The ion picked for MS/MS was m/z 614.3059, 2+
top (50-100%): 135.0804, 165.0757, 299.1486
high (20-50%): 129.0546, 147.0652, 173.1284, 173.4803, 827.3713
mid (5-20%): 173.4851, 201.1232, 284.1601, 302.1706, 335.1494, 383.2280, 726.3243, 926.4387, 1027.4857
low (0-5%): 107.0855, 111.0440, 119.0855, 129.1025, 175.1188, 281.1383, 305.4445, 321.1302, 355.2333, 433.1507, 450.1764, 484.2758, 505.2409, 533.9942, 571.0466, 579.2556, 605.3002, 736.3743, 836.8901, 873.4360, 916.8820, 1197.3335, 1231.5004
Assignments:
a2	173.13
y1	175.12
b2	201.12
b3-H2O	284.16
b3	302.17
y2	335.15
b4-H2O	383.23
y3-NH3	433.15
y3	450.18
b5-H2O	484.28
y8-H2O 2+	505.24
parent-H2O 2+	605.30
y5	726.32
y6	827.37
y7	926.44
y8	1027.49
Interpretation: SLTVTLYDC(+57.02)R (confident, 99%)
Formula: C52H86N14O18S
Calculated mass: 1226.5965 Da
Explained intensity: 32%
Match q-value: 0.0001
Protein: Dynein axonemal assembly factor 10 (dnaaf10, A8J3F6)
Protein positions: 16-25
Species: Chlamydomonas reinhardtii
Neutral mass: 1226.597 Da
Residues the ladder does not order: S1-L2, L6-Y7

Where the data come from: The origin of the sample is Chlamydomonas reinhardtii. Experimental condition: material: soluble secretome of mating gametes; extract: SDS-PAGE gel slice, tryptic digest. The protease here was trypsin. Setup: Orbitrap Fusion, HCD.